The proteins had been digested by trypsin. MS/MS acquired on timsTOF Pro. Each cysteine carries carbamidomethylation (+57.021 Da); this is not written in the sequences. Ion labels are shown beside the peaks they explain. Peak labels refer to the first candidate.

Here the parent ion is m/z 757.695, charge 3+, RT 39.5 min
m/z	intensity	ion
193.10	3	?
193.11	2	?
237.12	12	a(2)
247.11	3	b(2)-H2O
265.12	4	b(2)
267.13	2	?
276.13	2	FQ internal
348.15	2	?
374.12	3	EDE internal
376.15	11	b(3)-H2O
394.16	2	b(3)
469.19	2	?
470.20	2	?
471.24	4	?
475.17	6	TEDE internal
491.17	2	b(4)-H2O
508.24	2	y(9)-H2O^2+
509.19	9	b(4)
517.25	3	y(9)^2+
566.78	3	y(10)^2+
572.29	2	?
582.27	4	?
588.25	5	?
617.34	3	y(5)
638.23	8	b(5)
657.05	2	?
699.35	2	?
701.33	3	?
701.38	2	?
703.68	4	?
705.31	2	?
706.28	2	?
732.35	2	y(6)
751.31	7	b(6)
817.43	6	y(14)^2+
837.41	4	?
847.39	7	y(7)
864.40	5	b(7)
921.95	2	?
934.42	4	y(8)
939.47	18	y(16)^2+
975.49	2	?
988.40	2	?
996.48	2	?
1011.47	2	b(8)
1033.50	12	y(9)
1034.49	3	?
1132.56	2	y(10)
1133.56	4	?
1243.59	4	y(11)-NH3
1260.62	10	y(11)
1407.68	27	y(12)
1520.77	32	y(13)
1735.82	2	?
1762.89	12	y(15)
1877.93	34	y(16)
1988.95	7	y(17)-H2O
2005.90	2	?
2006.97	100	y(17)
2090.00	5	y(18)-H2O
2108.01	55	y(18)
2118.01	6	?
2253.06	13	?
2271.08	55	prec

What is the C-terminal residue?
Lysine, written K.

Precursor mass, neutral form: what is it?
Take the m/z, subtract 1.00728, multiply what remains by 3, and you get 2270.063 Da.

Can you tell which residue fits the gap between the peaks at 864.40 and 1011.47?
The peaks are 147.07 apart, matching phenylalanine (F) with residue mass 147.07.

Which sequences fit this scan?
* YTEDEILFQVVSDDREGQK [99%]

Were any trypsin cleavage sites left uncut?
It contains 1, located after R15.